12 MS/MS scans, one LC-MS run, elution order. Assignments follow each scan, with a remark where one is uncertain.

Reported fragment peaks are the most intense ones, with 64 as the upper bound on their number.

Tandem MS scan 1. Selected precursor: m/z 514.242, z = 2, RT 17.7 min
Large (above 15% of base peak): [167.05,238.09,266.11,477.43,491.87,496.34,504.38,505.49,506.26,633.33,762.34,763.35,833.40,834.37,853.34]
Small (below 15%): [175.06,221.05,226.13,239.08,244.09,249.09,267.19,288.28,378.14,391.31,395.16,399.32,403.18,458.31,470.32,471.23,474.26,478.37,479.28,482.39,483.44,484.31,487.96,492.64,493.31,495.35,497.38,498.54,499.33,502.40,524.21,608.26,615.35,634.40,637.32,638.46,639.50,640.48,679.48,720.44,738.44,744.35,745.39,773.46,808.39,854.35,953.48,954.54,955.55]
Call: H[+57.0215]AEEITDR
Match confidence: 65%
Other contenders: [+57.0215]-HAEEITDR (prob. 25%)
From protein: Bacterioferritin BfrA (bfr, P9WPQ9); Protein positions: 54-61
Explained peaks (first sequence):
y1 175.06
y3 391.31
y4 504.38
y5 633.33
y6 762.34
y7 833.40
b2 266.11
b3 395.16
b4 524.21
b5 637.32
b6 738.44
b7 853.34
y5-H2O 615.35
y6-H2O 744.35
a1 167.05
a2 238.09
prec-H2O^2 505.49
y5+i 634.40
b5+i 638.46
y6+i 763.35
y7+i 834.37
b7+i 854.35

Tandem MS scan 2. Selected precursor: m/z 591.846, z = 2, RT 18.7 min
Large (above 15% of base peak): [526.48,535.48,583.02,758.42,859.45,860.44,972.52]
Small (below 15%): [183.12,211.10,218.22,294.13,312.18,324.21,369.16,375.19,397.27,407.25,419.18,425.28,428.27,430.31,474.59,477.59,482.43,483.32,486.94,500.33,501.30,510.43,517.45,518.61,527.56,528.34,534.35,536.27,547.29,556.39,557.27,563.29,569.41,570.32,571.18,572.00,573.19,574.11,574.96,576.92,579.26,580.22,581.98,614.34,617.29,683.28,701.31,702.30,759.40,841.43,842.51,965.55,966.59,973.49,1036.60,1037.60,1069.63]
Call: IPITGSNPK[+57.0215]AK
Match confidence: 70%
Other contenders: none close
Explained peaks:
y4 500.33
y5 614.34
y6 701.31
y7 758.42
y8 859.45
y8^2 430.31
y9 972.52
y9^2 486.94
y10^2 535.48
b2 211.10
b3 324.21
b4 425.28
b6 569.41
b9 965.55
b10 1036.60
y8-H2O 841.43
y10-H2O^2 526.48
b4-H2O 407.25
a2 183.12
prec-H2O^2 583.02
y4+i 501.30
y6+i 702.30
y7+i 759.40
y8+i 860.44
b9+i 966.59
y9+i 973.49
b10+i 1037.60

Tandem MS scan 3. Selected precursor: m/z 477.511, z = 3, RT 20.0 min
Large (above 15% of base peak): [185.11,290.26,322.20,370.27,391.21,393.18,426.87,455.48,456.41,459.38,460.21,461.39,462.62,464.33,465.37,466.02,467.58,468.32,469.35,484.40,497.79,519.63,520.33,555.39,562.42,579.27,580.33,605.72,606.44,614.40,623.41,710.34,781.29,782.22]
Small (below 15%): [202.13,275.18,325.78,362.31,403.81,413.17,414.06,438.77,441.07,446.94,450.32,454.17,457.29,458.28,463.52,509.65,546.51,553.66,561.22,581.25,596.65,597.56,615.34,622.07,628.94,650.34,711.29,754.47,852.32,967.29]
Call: GQQVDEAADAAM[+15.9949]R with an iron(III) ion in place of three protons (+52.911 Da) (unlocalised)
Match confidence: 90%
Other contenders: none close
From protein: Probable biotin-dependent acyl-coenzyme A carboxylase beta2 subunit (accD2, O86318); Protein positions: 459-471
Explained peaks:
y2 322.20
y3 393.18
y4 464.33
y5 579.27
y5^2 290.26
y6 650.34
y6^2 325.78
y9^2 509.65
y11^2 623.41
b4 413.17
b7 781.29
b7^2 391.21
b8 852.32
b8^2 426.87
b9 967.29
b9^2 484.40
b10^2 519.63
b11^2 555.39
b12^2 628.94
y4+i 465.37
y5+i 580.33
b7+i 782.22

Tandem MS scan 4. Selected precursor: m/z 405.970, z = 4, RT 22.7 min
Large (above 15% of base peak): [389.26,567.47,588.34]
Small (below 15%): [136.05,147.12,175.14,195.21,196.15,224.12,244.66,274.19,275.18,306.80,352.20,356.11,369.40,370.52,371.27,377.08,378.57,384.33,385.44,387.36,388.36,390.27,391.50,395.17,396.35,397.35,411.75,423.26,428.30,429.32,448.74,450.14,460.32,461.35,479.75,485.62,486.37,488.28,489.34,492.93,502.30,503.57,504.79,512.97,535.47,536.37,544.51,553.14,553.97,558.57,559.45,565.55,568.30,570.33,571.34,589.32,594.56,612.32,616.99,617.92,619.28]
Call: [+57.0215]-LAKDEKVEYVDVR
Match confidence: 25%
Other contenders: LAKDEKVE[+57.0215]YVDVR (prob. 15%); LAKDEK[+57.0215]VEYVDVR (prob. 15%); LAKDE[+57.0215]KVEYVDVR (prob. 10%)
Explained peaks (first sequence):
y1 175.14
y2 274.19
y3 389.26
y4 488.28
b9^2 567.47
b10^2 616.99
b11^3 450.14
b2-H2O 224.12
y3+i 390.27
y4+i 489.34

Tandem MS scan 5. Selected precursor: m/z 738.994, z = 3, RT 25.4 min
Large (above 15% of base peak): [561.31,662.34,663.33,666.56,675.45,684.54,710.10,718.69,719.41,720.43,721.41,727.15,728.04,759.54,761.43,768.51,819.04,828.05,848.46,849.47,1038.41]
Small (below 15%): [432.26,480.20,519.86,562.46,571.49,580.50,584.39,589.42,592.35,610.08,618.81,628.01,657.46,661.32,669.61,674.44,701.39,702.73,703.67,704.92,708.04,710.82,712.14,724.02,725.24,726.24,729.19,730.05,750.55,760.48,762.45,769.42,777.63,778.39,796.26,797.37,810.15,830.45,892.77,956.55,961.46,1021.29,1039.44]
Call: YVHDM[+15.9949]ASW[+31.9898]ESLSVTEQER
Match confidence: 75%
Other contenders: none close
Explained peaks:
y3 432.26
y4 561.31
y6 761.43
y7 848.46
y8 961.46
y10^2 589.42
b8 1038.41
b8^2 519.86
b9^2 584.39
b10^2 628.01
b11^2 684.54
b12^2 728.04
b14^2 828.05
b16^2 956.55
b17^2 1021.29
y7-H2O 830.45
b10-H2O^2 618.81
b11-H2O^2 675.45
b14-H2O^2 819.04
y5 or b5 662.34
b13-H2O^2 or y13-H2O^2 768.51
y13^2 or b13^2 777.63
y4+i 562.46
y6+i 762.45
y7+i 849.47
b8+i 1039.44

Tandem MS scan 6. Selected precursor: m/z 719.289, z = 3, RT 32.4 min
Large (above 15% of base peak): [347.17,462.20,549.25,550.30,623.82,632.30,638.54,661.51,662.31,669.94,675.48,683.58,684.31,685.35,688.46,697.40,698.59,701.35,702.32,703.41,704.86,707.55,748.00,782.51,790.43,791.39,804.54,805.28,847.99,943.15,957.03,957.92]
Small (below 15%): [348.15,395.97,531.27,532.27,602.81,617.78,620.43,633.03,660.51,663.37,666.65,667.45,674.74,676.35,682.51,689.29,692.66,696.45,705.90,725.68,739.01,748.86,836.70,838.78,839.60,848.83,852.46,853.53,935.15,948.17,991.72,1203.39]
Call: DGAPLMYDETGYAGLSDTAR with an iron(III) ion in place of three protons (+52.911 Da); the site is not settled
Match confidence: 40%
Other contenders: none close
Explained peaks:
y3 347.17
y4 462.20
y5 549.25
y6 662.31
y8 790.43
y13^2 704.86
y17^2 957.03
b11 1203.39
b12^2 683.58
b14^2 748.00
b15^2 804.54
b16^2 847.99
y5-H2O 531.27
y7-H2O 701.35
b12-H2O^2 674.74
b16-H2O^2 838.78
y5+i 550.30
y6+i 663.37
y8+i 791.39

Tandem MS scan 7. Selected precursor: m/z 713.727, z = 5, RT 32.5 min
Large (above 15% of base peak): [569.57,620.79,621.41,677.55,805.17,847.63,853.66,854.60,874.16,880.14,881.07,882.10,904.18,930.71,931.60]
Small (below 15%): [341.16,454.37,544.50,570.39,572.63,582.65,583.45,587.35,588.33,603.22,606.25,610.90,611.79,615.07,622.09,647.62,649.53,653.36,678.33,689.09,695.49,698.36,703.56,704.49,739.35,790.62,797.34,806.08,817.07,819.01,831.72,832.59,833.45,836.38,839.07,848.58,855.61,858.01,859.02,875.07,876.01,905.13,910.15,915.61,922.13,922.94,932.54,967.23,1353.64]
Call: SHC[+57.0215]IAEVEKDAIPENLPPLTADFAEDKDVC[+57.0215]K and an iron(III) ion in place of three protons (+52.911 Da), position not fixed by the fragments
Match confidence: 40%
Other contenders: none close
Explained peaks:
y14^2 805.17
y15^2 853.66
y15^3 569.57
y16^2 910.15
b6 698.36
b7 797.34
b12 1353.64
b12^2 677.55
b15^2 874.16
b16^2 930.71
b11^2 or b16^3 620.79

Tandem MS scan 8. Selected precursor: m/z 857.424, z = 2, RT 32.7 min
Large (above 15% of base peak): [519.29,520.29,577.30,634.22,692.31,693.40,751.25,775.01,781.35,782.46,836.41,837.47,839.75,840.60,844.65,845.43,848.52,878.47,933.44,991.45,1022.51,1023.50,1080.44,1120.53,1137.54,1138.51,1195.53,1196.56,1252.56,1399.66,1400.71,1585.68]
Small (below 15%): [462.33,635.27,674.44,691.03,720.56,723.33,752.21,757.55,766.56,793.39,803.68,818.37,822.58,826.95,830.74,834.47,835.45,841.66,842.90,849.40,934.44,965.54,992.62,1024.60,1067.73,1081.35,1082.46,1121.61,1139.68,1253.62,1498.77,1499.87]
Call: KSVFDDGLAFDGSSIR
Match confidence: 99%
Other contenders: none close
PTMs: none; Molecular formula: C75H116N20O26; Bonds covered: 9 of 15; From protein: Glutamine synthetase (glnA1, P9WN39); Protein positions: 44-59; Stretches of unproven order: F4-D5, L8-A9, G12-R16
Explained peaks:
y5 519.29
y6 634.22
y7 781.35
y9 965.54
y10 1022.51
y11 1137.54
y13 1399.66
y14 1498.77
y15 1585.68
y15^2 793.39
b5 577.30
b6 692.31
b9 933.44
b10 1080.44
b11 1195.53
y11-NH3 1120.53
y4 or b4 462.33
y12 or b12 1252.56
prec-H2O^2 848.52
y5+i 520.29
y6+i 635.27
b6+i 693.40
y7+i 782.46
b9+i 934.44
y10+i 1023.50
b10+i 1081.35
y11-NH3+i 1121.61
y11+i 1138.51
b11+i 1196.56
y13+i 1400.71
y14+i 1499.87

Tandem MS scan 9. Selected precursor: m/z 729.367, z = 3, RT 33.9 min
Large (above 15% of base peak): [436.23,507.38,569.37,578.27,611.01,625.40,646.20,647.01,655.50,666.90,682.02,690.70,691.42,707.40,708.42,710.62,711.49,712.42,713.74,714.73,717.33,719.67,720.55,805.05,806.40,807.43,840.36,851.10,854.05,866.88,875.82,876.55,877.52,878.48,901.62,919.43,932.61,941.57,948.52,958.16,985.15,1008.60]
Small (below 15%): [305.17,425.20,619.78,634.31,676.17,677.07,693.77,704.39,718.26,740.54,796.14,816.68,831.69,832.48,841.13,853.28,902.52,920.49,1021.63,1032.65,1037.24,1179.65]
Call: LGTLTN[+0.9840]ATHADAAAAVEAAMSAK
Match confidence: 85%
Other contenders: none close
PTMs: deamidation on N6; Molecular formula: C91H152N26O34S; Bonds covered: 14 of 22; From protein: L-glutamate gamma-semialdehyde dehydrogenase (rocA, O50443); Protein positions: 70-92; Stretches of unproven order: N6-A13, A22-K23
Explained peaks:
y3 305.17
y4 436.23
y5 507.38
y6 578.27
y7 707.40
y8 806.40
y9 877.52
y10 948.52
y18^2 851.10
y19^2 901.62
y20^2 958.16
y21^2 1008.60
y22^2 1037.24
b13^2 619.78
b14^2 655.50
b15^2 690.70
b16^2 740.54
b17^2 805.05
b18^2 840.36
b20^2 941.57
b21^2 985.15
b13-H2O^2 611.01
b15-H2O^2 682.02
b20-H2O^2 932.61
y7+i 708.42
y8+i 807.43
y9+i 878.48

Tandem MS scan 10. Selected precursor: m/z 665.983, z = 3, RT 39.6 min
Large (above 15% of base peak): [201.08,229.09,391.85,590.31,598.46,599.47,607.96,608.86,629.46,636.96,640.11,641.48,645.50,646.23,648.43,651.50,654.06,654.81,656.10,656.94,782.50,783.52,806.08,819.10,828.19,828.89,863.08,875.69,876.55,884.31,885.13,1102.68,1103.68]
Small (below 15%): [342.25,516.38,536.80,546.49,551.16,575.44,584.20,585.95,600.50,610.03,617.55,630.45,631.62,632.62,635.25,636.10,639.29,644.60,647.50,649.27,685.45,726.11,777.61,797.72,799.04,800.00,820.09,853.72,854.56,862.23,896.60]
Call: DLLGFVDGTENPSGPIAIK, carrying an iron(III) ion in place of three protons (+52.911 Da) at an undetermined site
Match confidence: 90%
Other contenders: none close
From protein: Dye-decolorizing peroxidase (dyp, I6Y4U9); Protein positions: 143-161
Explained peaks:
y6 598.46
y7 685.45
y8 782.50
y8^2 391.85
y9 896.60
y11^2 590.31
y14^2 726.11
y16^2 828.19
y17^2 884.31
b2 229.09
b3 342.25
b5 546.49
b6 645.50
b11^2 607.96
b12-H2O^2 647.50
a2 201.08
y8+i 783.52

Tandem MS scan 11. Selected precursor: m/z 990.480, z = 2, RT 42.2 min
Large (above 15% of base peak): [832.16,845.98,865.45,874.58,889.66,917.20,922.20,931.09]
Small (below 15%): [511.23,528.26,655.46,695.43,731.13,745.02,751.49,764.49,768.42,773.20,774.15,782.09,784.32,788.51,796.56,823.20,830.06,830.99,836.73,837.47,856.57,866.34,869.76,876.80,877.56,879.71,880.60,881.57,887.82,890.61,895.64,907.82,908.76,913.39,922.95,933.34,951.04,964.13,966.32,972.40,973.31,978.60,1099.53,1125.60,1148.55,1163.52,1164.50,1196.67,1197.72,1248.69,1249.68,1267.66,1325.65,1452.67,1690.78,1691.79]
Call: DSPLDGQAAEDLLHEVGIT
Match confidence: 99%
Other contenders: none close
PTMs: none; Molecular formula: C84H134N22O33; Bonds covered: 11 of 18; From protein: Serine hydroxymethyltransferase 1 (glyA1, P9WGI9); Protein positions: 337-355; Stretches of unproven order: D1-S2, P3-D5, G6-Q7, E10-D11, H14-V16
Explained peaks:
y6 655.46
y7 768.42
y8 881.57
y10 1125.60
y11 1196.67
y12 1267.66
y14 1452.67
y17^2 889.66
b5 528.26
b8 784.32
b11 1099.53
b13 1325.65
b16 1690.78
b16^2 845.98
b17^2 874.58
b18^2 931.09
y9-H2O 978.60
y12-H2O 1249.68
y16-H2O^2 832.16
b5-NH3 511.23
b7-H2O 695.43
b9-H2O 837.47
b17-H2O^2 865.45
b18-H2O^2 922.20
y11+i 1197.72
b16+i 1691.79

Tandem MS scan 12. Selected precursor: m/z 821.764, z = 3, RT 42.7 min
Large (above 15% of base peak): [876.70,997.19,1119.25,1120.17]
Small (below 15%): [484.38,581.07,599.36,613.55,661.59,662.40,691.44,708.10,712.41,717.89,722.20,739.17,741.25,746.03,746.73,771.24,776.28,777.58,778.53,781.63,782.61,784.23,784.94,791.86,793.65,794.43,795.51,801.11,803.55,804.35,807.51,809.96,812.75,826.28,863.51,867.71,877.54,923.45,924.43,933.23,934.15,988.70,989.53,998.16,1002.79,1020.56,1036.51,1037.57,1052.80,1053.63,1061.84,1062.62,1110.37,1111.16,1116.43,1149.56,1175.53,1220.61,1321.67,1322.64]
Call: LLN[+0.9840]EQLTSELTAINQYFLHSK
Match confidence: 65%
Other contenders: LLNEQ[+0.9840]LTSELTAINQYFLHSK (prob. 30%)
From protein: Bacterioferritin BfrA (bfr, P9WPQ9); Protein positions: 10-30
Explained peaks (first sequence):
y6 794.43
y8 1036.51
y9 1149.56
y13^2 782.61
y15^2 876.70
y16^2 933.23
y17^2 997.19
y18^2 1061.84
y18^3 708.10
y19^2 1119.25
y20^3 784.23
b5 599.36
y19-H2O^2 or y19-NH3^2 1110.37
y6+i 795.51
y8+i 1037.57

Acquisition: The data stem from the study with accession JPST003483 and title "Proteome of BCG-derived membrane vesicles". Sample species: Mycobacterium tuberculosis variant bovis BCG. Sample conditions: strain: BCG; material: membrane vesicles; extract: SDS-PAGE in-gel tryptic digest. Enzymatic digestion was performed using trypsin. Instrument: LTQ Orbitrap Velos Pro. Fragment tolerance: 0.5 m/z.